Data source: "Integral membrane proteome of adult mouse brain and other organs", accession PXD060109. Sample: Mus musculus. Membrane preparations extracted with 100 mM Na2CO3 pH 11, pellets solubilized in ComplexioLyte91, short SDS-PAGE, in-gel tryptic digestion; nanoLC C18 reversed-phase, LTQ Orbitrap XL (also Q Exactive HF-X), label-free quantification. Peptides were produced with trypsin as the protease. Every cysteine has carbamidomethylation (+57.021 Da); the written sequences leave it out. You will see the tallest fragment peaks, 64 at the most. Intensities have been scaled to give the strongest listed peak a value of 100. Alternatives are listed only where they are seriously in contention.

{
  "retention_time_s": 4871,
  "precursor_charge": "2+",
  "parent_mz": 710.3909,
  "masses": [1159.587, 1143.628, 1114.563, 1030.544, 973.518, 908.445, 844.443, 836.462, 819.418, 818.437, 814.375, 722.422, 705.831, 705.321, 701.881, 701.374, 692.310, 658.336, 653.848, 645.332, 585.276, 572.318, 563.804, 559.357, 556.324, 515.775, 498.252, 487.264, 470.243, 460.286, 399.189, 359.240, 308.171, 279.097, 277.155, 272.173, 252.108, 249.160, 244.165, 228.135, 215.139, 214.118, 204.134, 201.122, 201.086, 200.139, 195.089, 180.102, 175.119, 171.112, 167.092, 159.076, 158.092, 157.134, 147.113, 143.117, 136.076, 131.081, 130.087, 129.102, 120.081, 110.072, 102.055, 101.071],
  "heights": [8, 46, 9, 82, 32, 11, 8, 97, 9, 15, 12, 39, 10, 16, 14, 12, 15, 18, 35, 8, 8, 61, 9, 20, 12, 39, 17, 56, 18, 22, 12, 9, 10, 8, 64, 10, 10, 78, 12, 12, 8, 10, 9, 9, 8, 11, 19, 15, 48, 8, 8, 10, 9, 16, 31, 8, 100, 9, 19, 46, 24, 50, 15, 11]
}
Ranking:
- LYLGHNYVTAIR, probability 0.99
Calculated monoisotopic mass: 1418.7670 Da
Mass error: +0.2 ppm
Share of listed intensity explained: 67%
Bonds covered: 10 of 11
Protein: Serotransferrin (Tf, Q921I1)
Residues: 332-343
Taxon: Mus musculus
Observed mass: 1418.767 Da
Order taken from the database: A10-I11
Matched peaks:
m/z 136.076: immonium Y
m/z 836.462: y7
m/z 1030.544: y9
m/z 249.160: a2
m/z 277.155: b2
m/z 572.318: y10++
m/z 487.264: y8++
m/z 110.072: immonium H
m/z 175.119: y1
m/z 1143.628: y10
m/z 722.422: y6
m/z 515.775: y9++
m/z 653.848: y11++
m/z 973.518: y8
m/z 460.286: y4
m/z 559.357: y5
m/z 195.089: internal GH
m/z 701.881: precursor-NH3++
m/z 308.171: internal LGH
m/z 252.108: internal HN
m/z 563.804: y10-NH3++
m/z 158.092: y1-NH3
m/z 359.240: y3
m/z 201.122: internal VT
m/z 1114.563: b10-H2O
m/z 645.332: y11-NH3++
m/z 167.092: internal GH-CO
m/z 171.112: internal LG
m/z 143.117: internal LG-CO